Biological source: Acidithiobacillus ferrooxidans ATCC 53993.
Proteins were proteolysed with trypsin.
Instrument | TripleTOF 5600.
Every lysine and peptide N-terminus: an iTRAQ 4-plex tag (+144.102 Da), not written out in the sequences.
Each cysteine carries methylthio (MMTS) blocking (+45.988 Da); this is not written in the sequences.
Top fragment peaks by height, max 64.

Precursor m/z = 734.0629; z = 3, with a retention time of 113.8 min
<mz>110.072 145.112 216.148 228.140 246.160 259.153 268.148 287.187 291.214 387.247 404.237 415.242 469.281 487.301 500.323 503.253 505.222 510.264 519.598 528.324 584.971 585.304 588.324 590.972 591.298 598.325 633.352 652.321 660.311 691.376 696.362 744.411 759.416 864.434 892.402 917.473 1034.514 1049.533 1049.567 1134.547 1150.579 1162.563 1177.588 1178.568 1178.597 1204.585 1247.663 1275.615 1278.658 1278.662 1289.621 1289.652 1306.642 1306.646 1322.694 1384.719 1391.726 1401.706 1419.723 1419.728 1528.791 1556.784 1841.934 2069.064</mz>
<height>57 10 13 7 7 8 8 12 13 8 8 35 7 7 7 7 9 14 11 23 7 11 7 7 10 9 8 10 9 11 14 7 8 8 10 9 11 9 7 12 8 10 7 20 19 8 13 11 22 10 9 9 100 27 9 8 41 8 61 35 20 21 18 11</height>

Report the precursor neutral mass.
That works out to 2199.167 Da: (m/z − 1.00728) × 3.

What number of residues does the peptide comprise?
18 residues in total.

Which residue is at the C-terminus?
Residue: leucine or isoleucine (L/I).

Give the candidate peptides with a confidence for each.
1. AAQIYSRDEQLHITALNI: 99%

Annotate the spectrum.
imm(H) 110.072; b1 216.148; b2 287.187; a3 387.247; b3 415.242; b4 528.324; b5 691.376; b8 1049.533; b9 1178.597; a10 1278.658; b10-17 1289.621; b10 1306.646; a11 1391.726; b11-18 1401.706; b11 1419.728; a12 1528.791; b12 1556.784; b15 1841.934; b17 2069.064

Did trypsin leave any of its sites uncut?
Yes: after R7 (1 in all).

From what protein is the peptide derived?
Probable septum site-determining protein MinC (minC, A0A2W1KDF2), residues 226 to 243.

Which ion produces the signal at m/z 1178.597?
m/z 1178.597 is b9: the first 9 residues (AAQIYSRDE), charge 1+.

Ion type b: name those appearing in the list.
b1, b2, b3, b4, b5, b8, b9, b10, b11, b12, b15 and b17.